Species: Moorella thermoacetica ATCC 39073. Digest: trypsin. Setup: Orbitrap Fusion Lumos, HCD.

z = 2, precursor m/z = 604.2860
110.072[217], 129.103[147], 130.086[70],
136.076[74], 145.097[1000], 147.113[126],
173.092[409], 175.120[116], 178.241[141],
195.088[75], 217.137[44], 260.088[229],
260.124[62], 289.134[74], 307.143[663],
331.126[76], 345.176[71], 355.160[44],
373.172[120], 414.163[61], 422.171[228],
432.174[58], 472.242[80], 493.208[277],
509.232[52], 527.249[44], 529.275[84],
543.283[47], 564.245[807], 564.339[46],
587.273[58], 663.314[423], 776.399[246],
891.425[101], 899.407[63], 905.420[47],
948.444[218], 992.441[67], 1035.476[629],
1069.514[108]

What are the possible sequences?
TASGDLVAADC(+57.02)K
Reliability: 99%
Alternatives: none close

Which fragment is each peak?
y1-H2O (129.103) | y1-NH3 (130.086) | a2 (145.097) | y1 (147.113) | b2 (173.092) | int. SGD (260.088) | b3 (260.124) | y2-H2O (289.134) | y2 (307.143) | int. ASGD (331.126) | int. SGDL (373.172) | b5-H2O (414.163) | y3 (422.171) | b5 (432.174) | y4 (493.208) | y10-H2O++ (509.232) | b6-H2O (527.249) | y5 (564.245) | y6 (663.314) | y7 (776.399) | y8 (891.425) | y9 (948.444) | y10 (1035.476)

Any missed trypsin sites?
It has none.

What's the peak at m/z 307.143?
m/z 307.143 = y2; the last 2 residues (CK), charge 1+.